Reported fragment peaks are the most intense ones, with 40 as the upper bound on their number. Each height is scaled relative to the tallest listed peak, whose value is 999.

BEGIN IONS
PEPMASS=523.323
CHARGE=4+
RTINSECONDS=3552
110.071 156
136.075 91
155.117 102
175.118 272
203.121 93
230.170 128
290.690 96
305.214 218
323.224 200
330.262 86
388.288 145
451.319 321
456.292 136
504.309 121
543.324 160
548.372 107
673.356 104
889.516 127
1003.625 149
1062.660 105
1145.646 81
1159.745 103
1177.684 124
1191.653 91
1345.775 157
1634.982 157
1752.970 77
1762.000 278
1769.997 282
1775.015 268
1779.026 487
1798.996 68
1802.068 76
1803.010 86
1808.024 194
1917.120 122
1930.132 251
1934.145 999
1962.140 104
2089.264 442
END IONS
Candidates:
#1 (tmtpro)-RDNIQGITK(tmtpro)PAIR (likely, 65%)
#2 something else (long shot, 35%)
Neutral mass: 2089.263 Da
Fragment matches:
175.118,y1
305.214,whole tag
1634.982,b9
456.292,y4
673.356,b3-17
1159.745,y8

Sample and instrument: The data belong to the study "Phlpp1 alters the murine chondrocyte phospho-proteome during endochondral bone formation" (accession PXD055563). The sample analysed here came from Mus musculus. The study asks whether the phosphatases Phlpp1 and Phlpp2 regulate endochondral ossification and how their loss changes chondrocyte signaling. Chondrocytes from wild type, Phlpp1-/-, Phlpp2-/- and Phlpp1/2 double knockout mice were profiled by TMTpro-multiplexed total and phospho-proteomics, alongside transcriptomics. Recorded for this sample: material: chondrocytes; extract: total protein (unenriched); fraction: 11. Proteins were digested with trypsin. The spectra were recorded on Orbitrap Fusion Lumos.